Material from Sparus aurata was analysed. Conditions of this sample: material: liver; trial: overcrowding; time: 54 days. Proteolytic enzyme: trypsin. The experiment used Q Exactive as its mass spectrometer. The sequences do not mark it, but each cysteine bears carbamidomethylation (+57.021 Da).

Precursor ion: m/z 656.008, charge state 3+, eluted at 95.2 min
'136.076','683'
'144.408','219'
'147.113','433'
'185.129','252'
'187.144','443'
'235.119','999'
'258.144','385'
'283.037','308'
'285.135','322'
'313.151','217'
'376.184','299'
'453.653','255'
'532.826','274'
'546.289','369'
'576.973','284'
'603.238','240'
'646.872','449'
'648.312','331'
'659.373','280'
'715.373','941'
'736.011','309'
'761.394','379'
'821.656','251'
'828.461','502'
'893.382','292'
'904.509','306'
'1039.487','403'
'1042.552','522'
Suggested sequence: TLTRQDLVDYINSHYK
Match confidence: 0.90
Modifications: none; Elemental formula: C87H136N24O28; Explained intensity: 42%; Bonds covered: 7 of 15; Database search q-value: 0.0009; Taxon: Sparus aurata; Measured neutral mass: 1965.002 Da
Fragment assignments: 136.08 = immonium Y, 147.11 = y1, 187.14 = a2, 648.31 = y5, 715.37 = b6, 761.39 = y6, 828.46 = b7, 1039.49 = y8, 1042.55 = b9